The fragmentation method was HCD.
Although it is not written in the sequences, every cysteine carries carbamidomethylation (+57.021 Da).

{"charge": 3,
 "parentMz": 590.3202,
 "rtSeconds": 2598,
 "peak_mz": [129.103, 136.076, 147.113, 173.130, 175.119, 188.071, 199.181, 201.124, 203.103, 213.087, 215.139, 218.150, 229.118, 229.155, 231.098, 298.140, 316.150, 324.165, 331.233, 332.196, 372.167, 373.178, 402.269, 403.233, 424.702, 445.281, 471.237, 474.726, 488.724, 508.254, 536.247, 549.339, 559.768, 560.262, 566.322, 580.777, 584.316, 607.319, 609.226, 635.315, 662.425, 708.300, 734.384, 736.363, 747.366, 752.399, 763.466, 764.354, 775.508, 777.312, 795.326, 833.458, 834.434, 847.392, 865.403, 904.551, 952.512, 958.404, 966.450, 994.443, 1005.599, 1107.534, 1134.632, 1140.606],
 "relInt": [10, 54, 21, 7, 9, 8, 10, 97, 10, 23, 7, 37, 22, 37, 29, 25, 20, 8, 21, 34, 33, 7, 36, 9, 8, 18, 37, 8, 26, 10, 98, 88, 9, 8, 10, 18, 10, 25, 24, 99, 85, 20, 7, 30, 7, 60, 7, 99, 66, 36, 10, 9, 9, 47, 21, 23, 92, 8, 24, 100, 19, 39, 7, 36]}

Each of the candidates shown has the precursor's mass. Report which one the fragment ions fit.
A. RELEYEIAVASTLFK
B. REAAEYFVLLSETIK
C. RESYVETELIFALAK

C, i.e. RESYVETELIFALAK. Matches among the b and y ions: 1 for A, 2 for B and 17 for C.

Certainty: firm, 99%
Fragment matches: 129.103 y1-H2O+, 136.076 imm. Y, 147.113 y1+, 201.124 y2-NH3+, 203.103 int(ET-CO), 213.087 int(ET-H2O), 218.150 y2+, 229.118 int(VE), 231.098 int(ET), 331.233 y3+, 332.196 int(IFA), 373.178 b3+, 402.269 y4+, 403.233 int(FALA), 445.281 int(LIFA), 488.724 b8-H2O++, 508.254 a4+, 536.247 b4+, 549.339 y5+, 584.316 p-H2O+++, 607.319 a5+, 635.315 b5+, 662.425 y6+, 736.363 a6+, 764.354 b6+, 775.508 y7+, 847.392 b7-H2O+, 865.403 b7+, 904.551 y8+, 966.450 a8+, 994.443 b8+, 1005.599 y9+, 1107.534 b9+, 1134.632 y10+